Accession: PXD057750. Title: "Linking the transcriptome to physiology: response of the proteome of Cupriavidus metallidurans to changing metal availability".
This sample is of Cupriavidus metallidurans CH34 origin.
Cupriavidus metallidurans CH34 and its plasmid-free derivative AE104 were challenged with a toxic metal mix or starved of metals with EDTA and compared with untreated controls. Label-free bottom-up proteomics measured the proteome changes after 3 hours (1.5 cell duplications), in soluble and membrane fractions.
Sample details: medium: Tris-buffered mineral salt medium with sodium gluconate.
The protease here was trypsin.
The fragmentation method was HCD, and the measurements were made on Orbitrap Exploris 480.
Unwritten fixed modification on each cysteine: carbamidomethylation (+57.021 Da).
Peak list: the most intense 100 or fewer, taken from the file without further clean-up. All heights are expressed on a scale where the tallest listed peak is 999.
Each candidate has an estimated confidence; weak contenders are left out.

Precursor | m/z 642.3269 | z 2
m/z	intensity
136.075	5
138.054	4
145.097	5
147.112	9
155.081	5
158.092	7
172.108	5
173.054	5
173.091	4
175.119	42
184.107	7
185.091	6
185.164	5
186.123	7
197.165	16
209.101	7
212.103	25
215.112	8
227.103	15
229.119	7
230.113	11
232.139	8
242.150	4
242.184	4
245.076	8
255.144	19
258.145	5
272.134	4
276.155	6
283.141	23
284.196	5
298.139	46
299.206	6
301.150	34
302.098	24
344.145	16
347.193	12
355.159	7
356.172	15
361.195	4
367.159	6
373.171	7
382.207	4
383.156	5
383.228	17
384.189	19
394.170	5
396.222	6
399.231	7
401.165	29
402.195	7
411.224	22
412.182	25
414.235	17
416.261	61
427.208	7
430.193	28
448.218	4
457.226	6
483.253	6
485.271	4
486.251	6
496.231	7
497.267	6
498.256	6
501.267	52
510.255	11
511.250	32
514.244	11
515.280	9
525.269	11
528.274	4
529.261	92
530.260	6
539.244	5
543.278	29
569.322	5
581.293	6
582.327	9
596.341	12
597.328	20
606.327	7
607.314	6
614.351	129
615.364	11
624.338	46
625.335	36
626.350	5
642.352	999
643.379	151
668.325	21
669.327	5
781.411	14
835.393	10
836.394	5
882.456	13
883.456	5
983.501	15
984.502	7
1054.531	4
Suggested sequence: AGTATTLSAYAEK
Probability correct: 0.99
Lower-ranked matches: -
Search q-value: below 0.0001
Protein match: Substrate-binding region of ABC-type glycine betaine transport system: QATfamily (Rmet_0800, Q1LQ90)
Taxon: Cupriavidus metallidurans
Marked peaks:
* 301.150 = b(4)
* 212.103 = b(3)-H2O
* 283.141 = b(4)-H2O
* 668.325 = y(6)
* 384.189 = b(5)-H2O
* 983.501 = y(9)
* 781.411 = y(7)
* 882.456 = y(8)
* 347.193 = y(3)
* 230.113 = b(3)
* 510.255 = y(4)
* 147.112 = y(1)
* 984.502 = y(9) isotope
* 402.195 = b(5)
* 581.293 = y(5)
* 483.253 = y(9)-H2O(2+)
* 276.155 = y(2)
* 883.456 = y(8) isotope
* 669.327 = y(6) isotope
* 136.075 = immonium Y
* 258.145 = y(2)-H2O
* 1054.531 = y(10)
* 382.207 = y(7)-H2O(2+)